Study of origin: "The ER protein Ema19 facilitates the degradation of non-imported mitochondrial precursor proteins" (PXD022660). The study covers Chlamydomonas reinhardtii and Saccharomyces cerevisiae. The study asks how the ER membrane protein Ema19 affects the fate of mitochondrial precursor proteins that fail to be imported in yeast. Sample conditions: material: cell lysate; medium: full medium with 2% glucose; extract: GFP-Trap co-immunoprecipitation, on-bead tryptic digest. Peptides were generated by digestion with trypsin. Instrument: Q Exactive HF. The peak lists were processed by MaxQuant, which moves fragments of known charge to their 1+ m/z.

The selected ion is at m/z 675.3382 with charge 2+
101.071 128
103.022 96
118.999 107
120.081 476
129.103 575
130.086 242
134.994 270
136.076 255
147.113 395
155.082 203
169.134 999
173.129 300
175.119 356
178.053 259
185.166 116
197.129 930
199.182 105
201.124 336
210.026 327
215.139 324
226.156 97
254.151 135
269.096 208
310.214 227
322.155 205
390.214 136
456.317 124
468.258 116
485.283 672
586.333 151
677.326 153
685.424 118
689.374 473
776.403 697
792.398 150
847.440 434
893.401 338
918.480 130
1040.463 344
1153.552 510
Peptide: PVLFSEASEGWK, probability 99%
PTMs: none; Chemical formula: C63H92N14O19; Theoretical neutral mass: 1348.6663 Da; Backbone bonds with an ion: 6 of 11; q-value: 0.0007; Protein: Actin-related protein 2/3 complex subunit 1 (ARC40, P38328); Protein's organism: Saccharomyces cerevisiae; Precursor neutral mass: 1348.662 Da; Stretches of unproven order: P1-V2, S5-E6, A7-E9, G10-W11
Peaks accounted for: 120.08 -> F immonium; 129.10 -> y1-H2O; 130.09 -> y1-NH3; 147.11 -> y1; 169.13 -> a2; 197.13 -> b2; 310.21 -> b3; 390.21 -> y3; 677.33 -> y6; 893.40 -> y8; 1040.46 -> y9; 1153.55 -> y10